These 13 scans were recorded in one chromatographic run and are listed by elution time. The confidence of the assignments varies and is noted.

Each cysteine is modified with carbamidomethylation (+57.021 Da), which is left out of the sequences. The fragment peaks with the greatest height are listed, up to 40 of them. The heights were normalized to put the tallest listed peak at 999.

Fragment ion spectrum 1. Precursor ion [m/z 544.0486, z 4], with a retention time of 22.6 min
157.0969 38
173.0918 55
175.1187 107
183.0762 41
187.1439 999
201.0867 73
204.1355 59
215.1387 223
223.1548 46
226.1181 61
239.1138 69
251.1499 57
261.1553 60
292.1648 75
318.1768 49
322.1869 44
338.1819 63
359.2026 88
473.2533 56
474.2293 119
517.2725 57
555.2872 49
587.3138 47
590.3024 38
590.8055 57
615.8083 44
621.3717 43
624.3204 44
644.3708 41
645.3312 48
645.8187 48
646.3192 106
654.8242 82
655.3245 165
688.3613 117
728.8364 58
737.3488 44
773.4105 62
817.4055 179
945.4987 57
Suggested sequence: none found

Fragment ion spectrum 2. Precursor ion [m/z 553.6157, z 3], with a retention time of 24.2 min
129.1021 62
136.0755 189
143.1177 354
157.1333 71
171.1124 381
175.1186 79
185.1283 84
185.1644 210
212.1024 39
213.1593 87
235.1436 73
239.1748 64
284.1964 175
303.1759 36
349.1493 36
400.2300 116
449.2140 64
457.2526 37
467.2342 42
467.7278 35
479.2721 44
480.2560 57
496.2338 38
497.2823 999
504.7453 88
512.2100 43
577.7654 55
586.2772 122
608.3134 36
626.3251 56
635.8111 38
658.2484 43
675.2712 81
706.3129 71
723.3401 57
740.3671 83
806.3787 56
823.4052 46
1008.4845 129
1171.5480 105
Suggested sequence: no reliable match

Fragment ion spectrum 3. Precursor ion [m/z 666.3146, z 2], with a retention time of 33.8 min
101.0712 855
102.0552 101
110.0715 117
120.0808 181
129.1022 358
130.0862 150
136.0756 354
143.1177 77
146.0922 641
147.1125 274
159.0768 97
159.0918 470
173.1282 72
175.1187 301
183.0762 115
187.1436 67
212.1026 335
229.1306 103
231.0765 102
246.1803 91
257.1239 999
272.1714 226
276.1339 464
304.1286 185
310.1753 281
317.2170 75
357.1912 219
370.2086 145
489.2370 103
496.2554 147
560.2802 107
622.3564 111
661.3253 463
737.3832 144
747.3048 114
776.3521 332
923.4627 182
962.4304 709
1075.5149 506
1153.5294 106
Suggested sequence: none found

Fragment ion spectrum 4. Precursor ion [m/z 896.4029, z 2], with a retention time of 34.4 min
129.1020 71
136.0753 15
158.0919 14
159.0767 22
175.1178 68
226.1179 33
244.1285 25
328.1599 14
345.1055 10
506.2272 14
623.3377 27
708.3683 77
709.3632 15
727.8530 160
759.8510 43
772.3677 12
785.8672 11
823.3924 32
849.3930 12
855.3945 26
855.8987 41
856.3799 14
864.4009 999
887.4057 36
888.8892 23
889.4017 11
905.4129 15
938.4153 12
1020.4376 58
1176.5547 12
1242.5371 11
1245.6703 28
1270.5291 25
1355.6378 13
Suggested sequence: unidentified

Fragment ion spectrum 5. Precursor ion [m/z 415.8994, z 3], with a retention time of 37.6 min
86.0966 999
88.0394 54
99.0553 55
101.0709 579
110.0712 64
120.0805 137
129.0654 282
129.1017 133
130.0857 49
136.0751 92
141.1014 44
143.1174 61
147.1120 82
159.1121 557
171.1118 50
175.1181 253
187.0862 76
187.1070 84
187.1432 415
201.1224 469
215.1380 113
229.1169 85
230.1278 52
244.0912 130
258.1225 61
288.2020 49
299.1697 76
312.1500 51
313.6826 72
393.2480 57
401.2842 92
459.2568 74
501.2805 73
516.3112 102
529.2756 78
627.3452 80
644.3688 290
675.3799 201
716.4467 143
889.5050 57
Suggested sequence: unassigned

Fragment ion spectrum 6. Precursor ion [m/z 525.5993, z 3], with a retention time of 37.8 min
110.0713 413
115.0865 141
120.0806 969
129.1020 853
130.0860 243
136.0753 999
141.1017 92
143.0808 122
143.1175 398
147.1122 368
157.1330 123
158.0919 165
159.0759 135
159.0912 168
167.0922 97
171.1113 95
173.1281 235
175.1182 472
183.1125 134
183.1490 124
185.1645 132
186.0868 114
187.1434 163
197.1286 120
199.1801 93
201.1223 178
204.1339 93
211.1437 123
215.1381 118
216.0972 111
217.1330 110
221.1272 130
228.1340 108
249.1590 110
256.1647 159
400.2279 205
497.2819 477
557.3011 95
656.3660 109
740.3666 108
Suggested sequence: no reliable match

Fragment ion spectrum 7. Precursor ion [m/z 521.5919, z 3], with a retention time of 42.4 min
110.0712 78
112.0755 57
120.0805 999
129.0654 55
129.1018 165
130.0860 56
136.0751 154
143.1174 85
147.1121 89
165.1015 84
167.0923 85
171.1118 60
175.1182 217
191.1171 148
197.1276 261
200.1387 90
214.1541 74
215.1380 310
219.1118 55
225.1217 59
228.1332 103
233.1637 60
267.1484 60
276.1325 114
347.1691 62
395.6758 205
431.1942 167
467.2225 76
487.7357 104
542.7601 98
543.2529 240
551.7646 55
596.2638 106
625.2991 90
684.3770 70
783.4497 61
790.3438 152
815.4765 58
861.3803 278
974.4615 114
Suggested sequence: none found

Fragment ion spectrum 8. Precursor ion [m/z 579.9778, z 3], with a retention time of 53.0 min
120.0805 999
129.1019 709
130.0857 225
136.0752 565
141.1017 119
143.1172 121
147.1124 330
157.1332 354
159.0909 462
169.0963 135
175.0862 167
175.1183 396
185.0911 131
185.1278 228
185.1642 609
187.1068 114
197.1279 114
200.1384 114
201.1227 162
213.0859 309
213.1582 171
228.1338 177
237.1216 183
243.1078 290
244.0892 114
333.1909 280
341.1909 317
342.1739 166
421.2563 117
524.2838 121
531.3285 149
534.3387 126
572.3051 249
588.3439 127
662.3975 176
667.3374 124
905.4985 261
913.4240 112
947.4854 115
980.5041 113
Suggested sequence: none found

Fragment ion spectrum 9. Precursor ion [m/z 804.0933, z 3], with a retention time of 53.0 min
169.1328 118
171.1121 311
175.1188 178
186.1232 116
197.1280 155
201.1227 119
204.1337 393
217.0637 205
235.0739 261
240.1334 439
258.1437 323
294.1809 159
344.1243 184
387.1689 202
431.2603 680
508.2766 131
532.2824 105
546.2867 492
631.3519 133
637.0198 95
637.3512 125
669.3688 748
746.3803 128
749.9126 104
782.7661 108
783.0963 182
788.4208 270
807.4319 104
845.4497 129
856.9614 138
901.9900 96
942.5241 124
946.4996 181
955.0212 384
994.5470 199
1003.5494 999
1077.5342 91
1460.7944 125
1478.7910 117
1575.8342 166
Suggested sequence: none found

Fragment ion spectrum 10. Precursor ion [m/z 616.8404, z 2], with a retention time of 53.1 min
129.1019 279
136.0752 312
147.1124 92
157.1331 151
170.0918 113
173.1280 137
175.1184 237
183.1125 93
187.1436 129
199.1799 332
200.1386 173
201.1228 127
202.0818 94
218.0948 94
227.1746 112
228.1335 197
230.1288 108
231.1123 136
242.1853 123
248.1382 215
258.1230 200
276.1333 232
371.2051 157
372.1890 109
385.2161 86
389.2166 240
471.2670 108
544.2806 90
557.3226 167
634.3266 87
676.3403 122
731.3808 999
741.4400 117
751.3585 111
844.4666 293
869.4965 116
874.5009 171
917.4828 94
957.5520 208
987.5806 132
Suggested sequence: QFILPYGPAAR, probable
Peak annotations: 175.12 = y1 +R; 471.27 = y5; 634.33 = y6 +Y; 731.38 = y7 +P; 844.47 = y8 +L; 957.55 = y9 +I; 276.13 = b2 +QF; 389.22 = b3 +I; 258.12 = b2-H2O; 371.21 = b3-H2O; 372.19 = b3-NH3; 248.14 = a2; 199.18 = int(IL-CO); 227.17 = int(IL); 136.08 = immonium Y

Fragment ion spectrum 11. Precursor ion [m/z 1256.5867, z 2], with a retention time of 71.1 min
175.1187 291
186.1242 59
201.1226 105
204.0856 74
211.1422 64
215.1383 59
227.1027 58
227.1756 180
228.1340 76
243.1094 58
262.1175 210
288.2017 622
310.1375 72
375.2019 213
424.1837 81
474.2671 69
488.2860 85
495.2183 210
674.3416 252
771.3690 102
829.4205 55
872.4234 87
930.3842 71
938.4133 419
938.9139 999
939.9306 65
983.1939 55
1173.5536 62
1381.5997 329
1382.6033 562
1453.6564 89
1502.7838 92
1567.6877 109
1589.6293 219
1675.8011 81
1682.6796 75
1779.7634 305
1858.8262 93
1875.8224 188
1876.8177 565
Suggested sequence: none found

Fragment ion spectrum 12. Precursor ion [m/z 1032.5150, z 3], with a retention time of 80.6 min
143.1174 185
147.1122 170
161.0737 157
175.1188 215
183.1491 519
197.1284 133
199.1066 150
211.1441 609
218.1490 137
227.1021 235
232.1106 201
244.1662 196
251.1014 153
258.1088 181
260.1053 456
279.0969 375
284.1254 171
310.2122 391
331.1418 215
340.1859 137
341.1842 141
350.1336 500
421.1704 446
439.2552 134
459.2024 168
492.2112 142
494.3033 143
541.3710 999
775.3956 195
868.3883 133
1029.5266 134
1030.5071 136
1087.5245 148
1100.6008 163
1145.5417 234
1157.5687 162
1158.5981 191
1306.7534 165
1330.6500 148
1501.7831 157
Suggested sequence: not identified

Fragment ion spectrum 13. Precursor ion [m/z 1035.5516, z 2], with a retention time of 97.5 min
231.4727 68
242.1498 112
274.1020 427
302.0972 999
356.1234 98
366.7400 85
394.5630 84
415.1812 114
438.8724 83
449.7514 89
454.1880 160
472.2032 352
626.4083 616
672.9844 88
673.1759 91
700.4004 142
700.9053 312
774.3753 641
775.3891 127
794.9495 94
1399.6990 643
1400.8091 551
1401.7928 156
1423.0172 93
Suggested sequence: none found

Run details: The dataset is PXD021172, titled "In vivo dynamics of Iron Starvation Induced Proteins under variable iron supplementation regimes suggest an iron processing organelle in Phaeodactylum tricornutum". Source species: Phaeodactylum tricornutum. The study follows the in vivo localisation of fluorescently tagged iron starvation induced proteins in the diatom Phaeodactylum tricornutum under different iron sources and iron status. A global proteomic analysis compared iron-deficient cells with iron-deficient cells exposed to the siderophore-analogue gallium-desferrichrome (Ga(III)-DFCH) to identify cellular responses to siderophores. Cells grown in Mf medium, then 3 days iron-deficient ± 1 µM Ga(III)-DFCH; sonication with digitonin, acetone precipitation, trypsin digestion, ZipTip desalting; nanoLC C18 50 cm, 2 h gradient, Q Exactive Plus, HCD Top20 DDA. Recorded for this sample: material: cells. Proteolysis was carried out with trypsin. Which instrument? Q Exactive Plus.